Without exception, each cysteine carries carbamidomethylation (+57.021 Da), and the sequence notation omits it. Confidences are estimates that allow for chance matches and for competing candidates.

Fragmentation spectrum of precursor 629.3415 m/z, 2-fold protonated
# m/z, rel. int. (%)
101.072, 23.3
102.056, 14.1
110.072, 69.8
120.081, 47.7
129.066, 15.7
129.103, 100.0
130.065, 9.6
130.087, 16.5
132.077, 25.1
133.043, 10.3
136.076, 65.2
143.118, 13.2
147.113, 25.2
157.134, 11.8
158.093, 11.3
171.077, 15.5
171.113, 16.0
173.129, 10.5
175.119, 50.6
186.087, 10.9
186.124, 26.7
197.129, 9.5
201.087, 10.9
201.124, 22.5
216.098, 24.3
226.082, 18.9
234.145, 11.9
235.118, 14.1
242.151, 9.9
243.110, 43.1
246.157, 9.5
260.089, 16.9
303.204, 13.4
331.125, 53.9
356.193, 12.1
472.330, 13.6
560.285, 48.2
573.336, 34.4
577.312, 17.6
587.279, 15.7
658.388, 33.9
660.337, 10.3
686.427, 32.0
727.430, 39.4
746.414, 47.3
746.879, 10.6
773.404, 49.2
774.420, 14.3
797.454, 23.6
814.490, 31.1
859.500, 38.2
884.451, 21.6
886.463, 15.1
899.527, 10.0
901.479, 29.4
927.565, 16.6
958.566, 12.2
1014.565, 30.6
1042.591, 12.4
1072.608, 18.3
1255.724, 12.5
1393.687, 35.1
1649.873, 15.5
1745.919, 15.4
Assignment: TNDLQLGNVGVK
Chance of being right: 0.99
Chemical formula: C53H92N16O19; Precursor mass error: -3.2 ppm; Backbone bonds with an ion: 6 of 11; Taxon: Trypanosoma brucei; Measured neutral mass: 1256.668 Da
Fragment matches: 101.072 imm(Q), 129.103 y1-H2O+, 130.087 y1-NH3+, 147.113 y1+, 216.098 b2+, 303.204 y3+, 331.125 b3+, 573.336 y6+, 686.427 y7+, 797.454 y8-NH3+, 927.565 y9+, 1042.591 y10+

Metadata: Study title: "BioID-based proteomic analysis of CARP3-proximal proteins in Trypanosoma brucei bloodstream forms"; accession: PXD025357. In terms of species, the sample is from Trypanosoma brucei. Conditions of this sample: material: cells; time: bloodstream form. The enzyme used for digestion was trypsin. Acquired on Q Exactive. Fragment m/z values are singly charged equivalents where a charge could be assigned, and as recorded otherwise.